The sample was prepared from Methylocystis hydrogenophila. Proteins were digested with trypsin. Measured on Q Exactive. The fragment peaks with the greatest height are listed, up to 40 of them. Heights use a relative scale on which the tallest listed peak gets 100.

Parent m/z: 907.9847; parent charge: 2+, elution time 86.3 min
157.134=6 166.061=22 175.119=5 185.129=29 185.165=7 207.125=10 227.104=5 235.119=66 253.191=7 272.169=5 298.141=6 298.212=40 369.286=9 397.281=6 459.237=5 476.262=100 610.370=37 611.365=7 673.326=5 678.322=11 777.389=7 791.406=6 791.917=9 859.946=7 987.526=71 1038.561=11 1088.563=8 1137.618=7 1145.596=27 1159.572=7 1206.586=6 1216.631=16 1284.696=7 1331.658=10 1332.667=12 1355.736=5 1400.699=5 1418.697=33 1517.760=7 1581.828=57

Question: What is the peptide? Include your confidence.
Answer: LALVSDAGTPLVSDPGFR - very high, 99%

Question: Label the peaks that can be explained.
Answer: 157.134 = a2+, 175.119 = y1+, 185.129 = b2+, 298.212 = b3+, 369.286 = a4+, 397.281 = b4+, 459.237 = y4-NH3+, 476.262 = y4+, 678.322 = y6+, 777.389 = y7+, 987.526 = y9+, 1145.596 = y11+, 1216.631 = y12+, 1331.658 = y13+, 1332.667 = y13+ M+1, 1418.697 = y14+, 1517.760 = y15+

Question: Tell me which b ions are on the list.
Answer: b2, b3 and b4.

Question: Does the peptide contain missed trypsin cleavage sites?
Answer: No missed sites.